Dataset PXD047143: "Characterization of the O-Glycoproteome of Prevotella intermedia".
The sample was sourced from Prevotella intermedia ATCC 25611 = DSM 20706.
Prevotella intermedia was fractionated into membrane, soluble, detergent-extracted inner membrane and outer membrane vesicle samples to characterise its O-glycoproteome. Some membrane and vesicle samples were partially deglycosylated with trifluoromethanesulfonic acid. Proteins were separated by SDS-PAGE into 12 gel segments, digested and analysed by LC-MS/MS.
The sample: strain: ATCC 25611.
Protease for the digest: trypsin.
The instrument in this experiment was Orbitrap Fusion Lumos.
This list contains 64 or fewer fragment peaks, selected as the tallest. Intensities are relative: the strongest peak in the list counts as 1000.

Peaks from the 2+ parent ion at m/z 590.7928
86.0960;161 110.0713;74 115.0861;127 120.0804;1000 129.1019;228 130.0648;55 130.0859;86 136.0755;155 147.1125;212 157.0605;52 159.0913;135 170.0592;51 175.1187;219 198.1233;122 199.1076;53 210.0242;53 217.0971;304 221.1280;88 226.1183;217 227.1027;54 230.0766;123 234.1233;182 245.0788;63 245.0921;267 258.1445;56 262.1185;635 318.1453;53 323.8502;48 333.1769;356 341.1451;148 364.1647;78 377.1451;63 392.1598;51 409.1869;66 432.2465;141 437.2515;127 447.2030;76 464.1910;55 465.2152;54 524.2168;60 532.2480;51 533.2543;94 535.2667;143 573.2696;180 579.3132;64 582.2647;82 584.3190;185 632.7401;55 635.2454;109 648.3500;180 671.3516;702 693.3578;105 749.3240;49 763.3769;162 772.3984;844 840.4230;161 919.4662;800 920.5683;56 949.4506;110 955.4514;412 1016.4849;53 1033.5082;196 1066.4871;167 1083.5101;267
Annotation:
* 175.1187 = y1+
* 437.2515 = y3+
* 584.3190 = y4+
* 671.3516 = y5+
* 772.3984 = y6+
* 919.4662 = y7+
* 1033.5082 = y8+
* 262.1185 = b2+
* 409.1869 = b3+
* 1016.4849 = y8-NH3+
* 245.0921 = b2-NH3+
* 392.1598 = b3-NH3+
* 234.1233 = a2+
* 120.0804 = immonium F
* 136.0755 = immonium Y
Possible identities:
1. FNFTSFYVR, 0.99
Theoretical neutral mass: 1179.5713 Da
Error: -0.2 ppm
Share of listed intensity explained: 48%
Backbone bonds with an ion: 7 of 8
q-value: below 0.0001
Observed mass: 1179.571 Da